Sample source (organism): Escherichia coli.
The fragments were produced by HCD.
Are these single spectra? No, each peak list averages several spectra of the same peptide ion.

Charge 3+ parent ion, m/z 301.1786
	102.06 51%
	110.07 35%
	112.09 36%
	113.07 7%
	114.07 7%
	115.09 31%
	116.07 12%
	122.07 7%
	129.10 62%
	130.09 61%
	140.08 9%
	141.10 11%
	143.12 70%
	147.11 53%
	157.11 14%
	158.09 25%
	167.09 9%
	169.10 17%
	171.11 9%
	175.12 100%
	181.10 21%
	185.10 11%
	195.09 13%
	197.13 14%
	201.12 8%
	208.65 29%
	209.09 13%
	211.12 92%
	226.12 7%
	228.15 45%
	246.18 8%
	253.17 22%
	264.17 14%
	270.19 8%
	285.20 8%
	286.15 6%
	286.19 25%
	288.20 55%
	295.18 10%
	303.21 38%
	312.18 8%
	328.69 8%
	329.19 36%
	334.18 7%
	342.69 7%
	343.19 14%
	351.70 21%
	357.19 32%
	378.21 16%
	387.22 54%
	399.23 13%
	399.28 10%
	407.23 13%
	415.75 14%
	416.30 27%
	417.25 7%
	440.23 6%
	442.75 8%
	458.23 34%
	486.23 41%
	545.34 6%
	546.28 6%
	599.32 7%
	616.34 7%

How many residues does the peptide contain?
7 residues.

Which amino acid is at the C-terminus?
Residue: lysine (K).

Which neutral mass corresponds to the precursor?
900.514 Da, i.e. (m/z − 1.00728) × 3.

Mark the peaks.
147.11 y1
303.21 y2
416.30 y3
208.65 y3++
545.34 y4
415.75 y6++
228.15 b2
357.19 b3
486.23 b4
599.32 b5
378.21 b6++
129.10 y1-H2O
130.09 y1-NH3
285.20 y2-H2O
286.19 y2-NH3
264.17 y4-H2O++
328.69 y5-H2O++
407.23 y6-NH3++
211.12 b2-NH3
329.19 a3
458.23 a4
295.18 precursor-H2O+++
399.23 int. ELR
102.06 immonium E
112.09 immonium R-NH3

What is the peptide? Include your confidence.
1) AREELRK, secure

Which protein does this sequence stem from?
ATP synthase subunit b (atpF, P0ABA0), residues 116 to 122.

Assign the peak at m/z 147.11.
At m/z 147.11 the ion is y1, which denotes the last residue (K), charge 1+.

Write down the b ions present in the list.
b2, b3, b4, b5 and b6.